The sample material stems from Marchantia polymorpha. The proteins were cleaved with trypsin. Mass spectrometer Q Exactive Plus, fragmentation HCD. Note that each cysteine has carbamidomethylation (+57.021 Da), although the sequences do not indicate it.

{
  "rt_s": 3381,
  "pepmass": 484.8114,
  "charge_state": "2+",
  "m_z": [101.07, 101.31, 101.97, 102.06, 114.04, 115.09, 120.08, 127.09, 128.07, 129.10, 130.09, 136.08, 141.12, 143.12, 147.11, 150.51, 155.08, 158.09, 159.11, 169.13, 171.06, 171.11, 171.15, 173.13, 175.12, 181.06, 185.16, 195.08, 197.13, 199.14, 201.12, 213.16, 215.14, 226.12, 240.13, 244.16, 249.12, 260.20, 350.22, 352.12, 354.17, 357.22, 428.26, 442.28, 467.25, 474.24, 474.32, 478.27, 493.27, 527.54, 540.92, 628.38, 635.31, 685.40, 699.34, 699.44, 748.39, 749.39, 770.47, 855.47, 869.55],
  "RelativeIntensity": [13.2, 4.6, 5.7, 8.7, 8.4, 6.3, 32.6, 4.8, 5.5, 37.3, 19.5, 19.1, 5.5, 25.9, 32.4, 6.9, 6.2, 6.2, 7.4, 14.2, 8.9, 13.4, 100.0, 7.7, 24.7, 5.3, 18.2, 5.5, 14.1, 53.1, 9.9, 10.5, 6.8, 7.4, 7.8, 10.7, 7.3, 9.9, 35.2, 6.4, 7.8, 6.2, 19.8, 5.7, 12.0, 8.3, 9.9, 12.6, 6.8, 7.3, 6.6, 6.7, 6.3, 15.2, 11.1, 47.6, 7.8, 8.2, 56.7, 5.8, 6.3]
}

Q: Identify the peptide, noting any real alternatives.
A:
1. VVAPQTILK, probability 99%

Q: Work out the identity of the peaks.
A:
mz,ion
147.11,y1
260.20,y2
474.32,y4
699.44,y6
350.22,y6^2
770.47,y7
199.14,b2
129.10,y1-H2O
130.09,y1-NH3
478.27,b5-NH3
171.15,a2
143.12,int VA-CO
171.11,int VA
197.13,int TI-H2O
215.14,int TI
226.12,int PQ
101.07,imm. Q

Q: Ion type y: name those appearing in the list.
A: y1, y2, y4, y6 and y7.

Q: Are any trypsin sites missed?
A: None.

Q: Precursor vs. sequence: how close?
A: m/z (calc) = 484.8106; error = +1.7 ppm.

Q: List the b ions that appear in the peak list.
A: b2.